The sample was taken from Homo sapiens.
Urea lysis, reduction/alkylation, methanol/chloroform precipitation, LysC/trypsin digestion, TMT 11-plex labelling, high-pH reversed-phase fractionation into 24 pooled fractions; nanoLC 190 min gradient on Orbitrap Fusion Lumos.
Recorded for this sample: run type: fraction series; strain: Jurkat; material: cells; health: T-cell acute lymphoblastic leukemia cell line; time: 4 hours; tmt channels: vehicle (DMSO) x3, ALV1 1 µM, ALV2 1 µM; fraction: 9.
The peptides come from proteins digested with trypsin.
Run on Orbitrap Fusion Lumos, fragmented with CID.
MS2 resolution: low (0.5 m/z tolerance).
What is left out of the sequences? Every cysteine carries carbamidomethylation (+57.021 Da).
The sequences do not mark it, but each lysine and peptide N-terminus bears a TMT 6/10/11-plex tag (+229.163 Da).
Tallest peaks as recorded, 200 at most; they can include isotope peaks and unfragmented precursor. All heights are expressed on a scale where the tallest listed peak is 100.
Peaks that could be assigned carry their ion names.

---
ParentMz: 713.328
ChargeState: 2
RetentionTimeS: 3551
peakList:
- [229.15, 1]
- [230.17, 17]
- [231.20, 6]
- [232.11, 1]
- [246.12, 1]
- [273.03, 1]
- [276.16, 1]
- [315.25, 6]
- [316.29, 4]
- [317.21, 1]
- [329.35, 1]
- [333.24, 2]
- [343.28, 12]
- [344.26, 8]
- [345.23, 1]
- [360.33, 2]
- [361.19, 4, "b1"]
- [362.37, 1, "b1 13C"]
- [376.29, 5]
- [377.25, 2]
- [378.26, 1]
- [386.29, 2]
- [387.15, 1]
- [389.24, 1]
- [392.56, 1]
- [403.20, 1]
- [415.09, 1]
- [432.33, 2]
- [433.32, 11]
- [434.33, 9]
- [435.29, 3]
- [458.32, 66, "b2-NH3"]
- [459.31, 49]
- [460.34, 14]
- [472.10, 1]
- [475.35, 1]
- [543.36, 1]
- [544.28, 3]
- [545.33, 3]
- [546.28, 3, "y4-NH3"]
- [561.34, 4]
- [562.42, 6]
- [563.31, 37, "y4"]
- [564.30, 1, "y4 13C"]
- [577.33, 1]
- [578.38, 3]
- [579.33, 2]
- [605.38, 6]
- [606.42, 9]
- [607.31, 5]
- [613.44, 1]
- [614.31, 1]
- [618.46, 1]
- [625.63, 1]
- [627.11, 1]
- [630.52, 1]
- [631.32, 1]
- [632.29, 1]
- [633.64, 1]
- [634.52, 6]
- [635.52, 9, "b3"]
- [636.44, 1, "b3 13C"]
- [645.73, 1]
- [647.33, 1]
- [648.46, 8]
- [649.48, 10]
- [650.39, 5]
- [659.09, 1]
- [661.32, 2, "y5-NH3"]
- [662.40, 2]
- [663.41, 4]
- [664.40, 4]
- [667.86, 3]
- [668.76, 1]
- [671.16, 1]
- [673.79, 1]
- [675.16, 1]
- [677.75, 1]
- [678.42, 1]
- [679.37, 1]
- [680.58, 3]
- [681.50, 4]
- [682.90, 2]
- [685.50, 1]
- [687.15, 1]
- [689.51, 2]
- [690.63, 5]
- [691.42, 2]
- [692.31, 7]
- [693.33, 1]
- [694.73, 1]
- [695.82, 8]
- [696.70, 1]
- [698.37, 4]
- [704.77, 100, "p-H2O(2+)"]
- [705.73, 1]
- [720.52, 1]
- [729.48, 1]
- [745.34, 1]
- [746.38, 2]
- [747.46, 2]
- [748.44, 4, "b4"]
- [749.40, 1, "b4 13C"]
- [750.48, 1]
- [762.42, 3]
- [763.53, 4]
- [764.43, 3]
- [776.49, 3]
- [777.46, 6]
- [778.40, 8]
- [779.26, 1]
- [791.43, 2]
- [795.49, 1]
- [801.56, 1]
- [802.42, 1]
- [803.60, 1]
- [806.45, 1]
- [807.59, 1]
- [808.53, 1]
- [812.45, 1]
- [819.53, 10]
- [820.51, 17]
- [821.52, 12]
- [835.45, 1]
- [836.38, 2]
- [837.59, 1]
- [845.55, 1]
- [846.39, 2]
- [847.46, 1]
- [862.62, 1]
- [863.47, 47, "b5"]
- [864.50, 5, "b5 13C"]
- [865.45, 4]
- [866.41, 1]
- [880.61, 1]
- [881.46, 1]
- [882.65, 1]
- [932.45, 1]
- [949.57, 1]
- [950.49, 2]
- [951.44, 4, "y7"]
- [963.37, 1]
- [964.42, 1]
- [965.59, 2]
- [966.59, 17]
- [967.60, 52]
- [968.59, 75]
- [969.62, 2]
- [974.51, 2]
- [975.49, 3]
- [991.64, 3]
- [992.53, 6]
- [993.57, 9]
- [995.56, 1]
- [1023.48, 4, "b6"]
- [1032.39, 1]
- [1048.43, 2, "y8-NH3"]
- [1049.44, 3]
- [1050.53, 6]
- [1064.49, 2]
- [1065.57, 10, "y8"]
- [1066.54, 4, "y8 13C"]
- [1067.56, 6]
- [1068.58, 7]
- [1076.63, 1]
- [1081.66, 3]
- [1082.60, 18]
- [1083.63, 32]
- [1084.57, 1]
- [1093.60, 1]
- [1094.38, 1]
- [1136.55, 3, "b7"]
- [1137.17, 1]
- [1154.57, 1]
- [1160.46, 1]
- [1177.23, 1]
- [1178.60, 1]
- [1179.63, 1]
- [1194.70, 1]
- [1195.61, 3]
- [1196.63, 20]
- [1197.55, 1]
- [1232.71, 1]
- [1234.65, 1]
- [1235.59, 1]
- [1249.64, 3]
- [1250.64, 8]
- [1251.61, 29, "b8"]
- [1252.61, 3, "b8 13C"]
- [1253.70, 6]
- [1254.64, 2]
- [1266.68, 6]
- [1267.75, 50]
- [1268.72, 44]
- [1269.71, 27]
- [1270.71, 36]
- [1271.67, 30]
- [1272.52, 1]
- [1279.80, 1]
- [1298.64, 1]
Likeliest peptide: MNCLDCLDR
Assignment confidence: almost certain
Other contenders: n/a
Modified residues: only the fixed ones | Source protein: Synaptojanin-2 (SYNJ2, O15056) | Observed mass: 1424.641 Da